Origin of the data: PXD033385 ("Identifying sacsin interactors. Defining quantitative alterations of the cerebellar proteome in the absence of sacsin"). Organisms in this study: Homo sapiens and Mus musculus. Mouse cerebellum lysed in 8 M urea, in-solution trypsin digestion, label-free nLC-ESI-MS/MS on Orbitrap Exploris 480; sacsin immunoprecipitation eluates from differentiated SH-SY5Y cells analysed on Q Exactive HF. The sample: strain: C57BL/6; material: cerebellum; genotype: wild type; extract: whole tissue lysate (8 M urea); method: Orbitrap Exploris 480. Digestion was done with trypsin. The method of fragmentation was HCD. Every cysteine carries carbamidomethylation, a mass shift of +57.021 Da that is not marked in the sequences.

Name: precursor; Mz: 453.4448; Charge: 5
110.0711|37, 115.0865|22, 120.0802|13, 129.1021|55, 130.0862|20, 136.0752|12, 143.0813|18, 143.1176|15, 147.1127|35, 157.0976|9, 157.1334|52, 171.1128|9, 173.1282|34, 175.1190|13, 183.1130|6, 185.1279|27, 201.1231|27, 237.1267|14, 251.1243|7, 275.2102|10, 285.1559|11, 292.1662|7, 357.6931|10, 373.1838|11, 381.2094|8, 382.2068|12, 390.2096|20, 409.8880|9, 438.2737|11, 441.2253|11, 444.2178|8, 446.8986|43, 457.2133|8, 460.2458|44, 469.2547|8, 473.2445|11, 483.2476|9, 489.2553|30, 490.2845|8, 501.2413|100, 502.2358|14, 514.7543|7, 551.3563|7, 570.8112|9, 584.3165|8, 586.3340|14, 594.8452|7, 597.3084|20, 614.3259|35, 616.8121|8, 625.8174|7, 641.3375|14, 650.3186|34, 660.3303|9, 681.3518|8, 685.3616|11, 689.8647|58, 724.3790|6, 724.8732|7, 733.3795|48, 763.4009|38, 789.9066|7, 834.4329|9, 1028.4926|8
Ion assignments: {"147.1127": "y1", "275.2102": "y2", "438.2737": "y3", "551.3563": "y4", "584.3165": "y9^2", "641.3375": "y10^2", "689.8647": "y11^2", "460.2458": "y11^3", "733.3795": "y12^2", "489.2553": "y12^3", "373.1838": "b3", "501.2413": "b4", "251.1243": "b4^2", "614.3259": "b5", "685.3616": "b6", "129.1021": "y1-H2O", "130.0862": "y1-NH3", "681.3518": "y11-NH3^2", "724.3790": "y12-H2O^2", "724.8732": "y12-NH3^2", "473.2445": "a4", "586.3340": "a5", "157.1334": "internal IA-CO", "173.1282": "internal LS-CO", "183.1130": "internal LS-H2O", "185.1279": "internal IA", "201.1231": "internal LS", "292.1662": "internal YK", "110.0711": "imm(H)", "136.0752": "imm(Y)"}
Ranked matches:
  DRTQIALSPNNHEVHIYKK - 0.99
PTMs: none
Elemental formula: C99H159N31O30
Calculated monoisotopic mass: 2262.1869 Da
Precursor mass error: +0.3 ppm
Share of listed intensity explained: 62%
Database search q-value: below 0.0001
Order taken from the database: D1-T3, N11-H15